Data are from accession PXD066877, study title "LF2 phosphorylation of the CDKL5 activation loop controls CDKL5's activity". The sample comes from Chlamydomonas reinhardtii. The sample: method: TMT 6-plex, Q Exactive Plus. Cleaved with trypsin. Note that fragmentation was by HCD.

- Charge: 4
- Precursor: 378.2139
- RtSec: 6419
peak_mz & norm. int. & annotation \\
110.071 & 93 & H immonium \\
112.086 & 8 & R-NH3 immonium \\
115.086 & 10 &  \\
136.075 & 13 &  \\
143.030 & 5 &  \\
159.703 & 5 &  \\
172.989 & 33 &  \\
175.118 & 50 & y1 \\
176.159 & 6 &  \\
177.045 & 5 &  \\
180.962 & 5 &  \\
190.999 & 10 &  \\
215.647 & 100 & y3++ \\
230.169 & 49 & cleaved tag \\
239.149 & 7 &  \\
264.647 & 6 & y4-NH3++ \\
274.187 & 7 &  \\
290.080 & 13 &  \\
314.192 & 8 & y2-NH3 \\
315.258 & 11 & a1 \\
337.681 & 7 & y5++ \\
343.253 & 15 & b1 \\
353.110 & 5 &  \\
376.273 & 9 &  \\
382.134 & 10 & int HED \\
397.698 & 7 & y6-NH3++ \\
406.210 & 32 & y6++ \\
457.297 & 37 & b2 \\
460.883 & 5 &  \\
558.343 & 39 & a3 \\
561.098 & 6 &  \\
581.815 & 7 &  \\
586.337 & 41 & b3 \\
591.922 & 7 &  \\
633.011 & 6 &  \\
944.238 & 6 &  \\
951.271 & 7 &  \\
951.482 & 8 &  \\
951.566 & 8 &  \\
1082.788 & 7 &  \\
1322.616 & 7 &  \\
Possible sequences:
* [+229.1629]-LNELHEDVRR (confidence 0.99)
Molecular formula: C61[13C]4H109N20[15N]O20; Theoretical neutral mass: 1508.8262 Da; Intensity explained: 71%; Cleavages seen: 7 of 9; Precursor neutral mass: 1508.826 Da; Residues whose order the peaks leave open: E6-D7, V8-R9